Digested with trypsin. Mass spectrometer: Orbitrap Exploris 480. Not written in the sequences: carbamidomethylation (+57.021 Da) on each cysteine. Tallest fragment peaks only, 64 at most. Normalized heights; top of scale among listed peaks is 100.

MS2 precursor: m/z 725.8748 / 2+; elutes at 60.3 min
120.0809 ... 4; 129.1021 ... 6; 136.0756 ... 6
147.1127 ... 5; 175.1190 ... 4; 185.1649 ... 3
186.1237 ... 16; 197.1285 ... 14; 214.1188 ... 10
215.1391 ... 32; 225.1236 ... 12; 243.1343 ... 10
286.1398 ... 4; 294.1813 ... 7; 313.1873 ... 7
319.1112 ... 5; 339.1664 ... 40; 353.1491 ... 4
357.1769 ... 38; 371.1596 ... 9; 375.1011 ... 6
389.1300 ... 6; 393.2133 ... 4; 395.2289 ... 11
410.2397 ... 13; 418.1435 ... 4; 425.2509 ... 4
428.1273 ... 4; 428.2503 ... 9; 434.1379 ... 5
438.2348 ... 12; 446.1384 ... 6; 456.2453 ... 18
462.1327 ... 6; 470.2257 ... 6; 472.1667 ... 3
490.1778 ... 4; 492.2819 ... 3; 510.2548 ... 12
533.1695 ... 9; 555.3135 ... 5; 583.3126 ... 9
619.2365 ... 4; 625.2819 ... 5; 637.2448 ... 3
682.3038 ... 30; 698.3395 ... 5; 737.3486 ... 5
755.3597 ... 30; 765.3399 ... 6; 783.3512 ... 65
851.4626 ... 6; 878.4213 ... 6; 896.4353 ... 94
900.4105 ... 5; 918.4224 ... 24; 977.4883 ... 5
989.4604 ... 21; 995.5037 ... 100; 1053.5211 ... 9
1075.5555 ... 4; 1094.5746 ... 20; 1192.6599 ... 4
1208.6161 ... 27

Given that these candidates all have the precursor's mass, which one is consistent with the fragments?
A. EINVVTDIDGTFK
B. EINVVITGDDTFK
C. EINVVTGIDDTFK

B - EINVVITGDDTFK. Count of matched b and y ions: 11 for A, 15 for B and 13 for C.

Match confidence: 0.99
Peak identities: 120.0809 is imm(F) | 129.1021 is y1-H2O | 147.1127 is y1 | 186.1237 is internal NV-CO | 214.1188 is internal NV | 215.1391 is a2 | 225.1236 is b2-H2O | 243.1343 is b2 | 294.1813 is y2 | 313.1873 is internal NVV | 339.1664 is b3-H2O | 357.1769 is b3 | 389.1300 is internal TGDD | 395.2289 is y3 | 428.2503 is a4 | 438.2348 is b4-H2O | 456.2453 is b4 | 510.2548 is y4 | 555.3135 is b5 | 625.2819 is y5 | 682.3038 is y6 | 765.3399 is y7-H2O | 783.3512 is y7 | 878.4213 is y8-H2O | 896.4353 is y8 | 977.4883 is y9-H2O | 995.5037 is y9 | 1094.5746 is y10 | 1208.6161 is y11